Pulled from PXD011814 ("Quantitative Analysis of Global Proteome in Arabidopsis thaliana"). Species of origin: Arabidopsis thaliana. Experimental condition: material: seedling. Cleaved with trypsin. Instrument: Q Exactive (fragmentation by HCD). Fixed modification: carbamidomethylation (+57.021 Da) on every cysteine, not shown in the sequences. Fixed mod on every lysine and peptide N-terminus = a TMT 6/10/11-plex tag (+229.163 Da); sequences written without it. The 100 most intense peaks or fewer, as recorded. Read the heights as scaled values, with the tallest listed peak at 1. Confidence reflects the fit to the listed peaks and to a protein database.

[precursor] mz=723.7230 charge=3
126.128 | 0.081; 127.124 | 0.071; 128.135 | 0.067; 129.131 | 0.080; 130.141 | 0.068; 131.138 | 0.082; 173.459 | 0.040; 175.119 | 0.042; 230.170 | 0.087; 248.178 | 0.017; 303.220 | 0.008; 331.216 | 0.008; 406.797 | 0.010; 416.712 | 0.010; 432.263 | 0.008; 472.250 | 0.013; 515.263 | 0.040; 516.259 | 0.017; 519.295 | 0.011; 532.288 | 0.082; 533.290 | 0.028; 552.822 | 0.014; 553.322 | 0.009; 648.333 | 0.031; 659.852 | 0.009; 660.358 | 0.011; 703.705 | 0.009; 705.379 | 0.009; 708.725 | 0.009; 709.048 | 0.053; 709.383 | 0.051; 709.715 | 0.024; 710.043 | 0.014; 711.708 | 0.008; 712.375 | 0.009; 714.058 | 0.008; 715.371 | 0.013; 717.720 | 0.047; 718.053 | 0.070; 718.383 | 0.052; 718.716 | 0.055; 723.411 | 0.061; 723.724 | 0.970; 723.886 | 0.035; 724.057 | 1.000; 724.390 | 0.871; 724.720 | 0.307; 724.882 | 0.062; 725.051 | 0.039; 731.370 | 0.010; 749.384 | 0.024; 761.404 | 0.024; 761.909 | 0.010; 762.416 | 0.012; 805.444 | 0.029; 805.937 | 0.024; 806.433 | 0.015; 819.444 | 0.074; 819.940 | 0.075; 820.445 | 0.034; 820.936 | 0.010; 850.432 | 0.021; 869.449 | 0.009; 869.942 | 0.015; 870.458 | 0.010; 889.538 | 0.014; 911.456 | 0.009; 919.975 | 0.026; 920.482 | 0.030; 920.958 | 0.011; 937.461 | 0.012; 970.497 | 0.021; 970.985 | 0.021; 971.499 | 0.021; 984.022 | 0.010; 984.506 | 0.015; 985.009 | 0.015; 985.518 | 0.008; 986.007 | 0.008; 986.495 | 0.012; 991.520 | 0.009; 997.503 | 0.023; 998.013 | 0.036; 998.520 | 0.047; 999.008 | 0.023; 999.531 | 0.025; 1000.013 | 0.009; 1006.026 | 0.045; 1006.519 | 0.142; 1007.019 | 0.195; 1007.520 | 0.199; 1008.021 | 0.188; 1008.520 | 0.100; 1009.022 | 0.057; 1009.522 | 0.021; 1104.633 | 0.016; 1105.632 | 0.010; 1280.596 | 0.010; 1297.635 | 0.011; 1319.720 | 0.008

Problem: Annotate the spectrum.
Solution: 175.119 -> y1 | 532.288 -> y4 | 889.538 -> y5 | 1104.633 -> y7 | 552.822 -> y7(2+) | 1319.720 -> y9 | 660.358 -> y9(2+) | 761.404 -> y11(2+) | 869.449 -> y13(2+) | 919.975 -> y14(2+) | 331.216 -> b1 | 432.263 -> b2 | 519.295 -> b3 | 648.333 -> b4 | 749.384 -> b5 | 850.432 -> b6 | 937.461 -> b7 | 1280.596 -> b10 | 819.444 -> b11(2+) | 998.013 -> b14(2+) | 515.263 -> y4-17 | 911.456 -> y14-17(2+) | 731.370 -> b5-18 | 303.220 -> a1 | 717.720 -> p-18(3+) | 718.053 -> p-17(3+) | 723.724 -> p(3+) | 230.170 -> cleaved tag | 126.128 -> reporter | 127.124 -> reporter | 128.135 -> reporter | 129.131 -> reporter | 130.141 -> reporter | 131.138 -> reporter | 533.290 -> y4 M+1 | 553.322 -> y7(2+) M+1 | 718.383 -> p-17(3+) M+1 | 718.716 -> p-17(3+) M+2 | 724.057 -> p(3+) M+1 | 724.390 -> p(3+) M+2 | 724.720 -> p(3+) M+3 | 761.909 -> y11(2+) M+1 | 762.416 -> y11(2+) M+2 | 819.940 -> b11(2+) M+1 | 820.445 -> b11(2+) M+2 | 920.482 -> y14(2+) M+1 | 998.520 -> b14(2+) M+1 | 1105.632 -> y7 M+1

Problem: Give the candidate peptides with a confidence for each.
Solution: TTSETTSQSQKPPYR (0.99)

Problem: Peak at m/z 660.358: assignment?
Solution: The identity of the m/z 660.358 peak is y9(2+): the last 9 residues (SQSQKPPYR), charge 2+.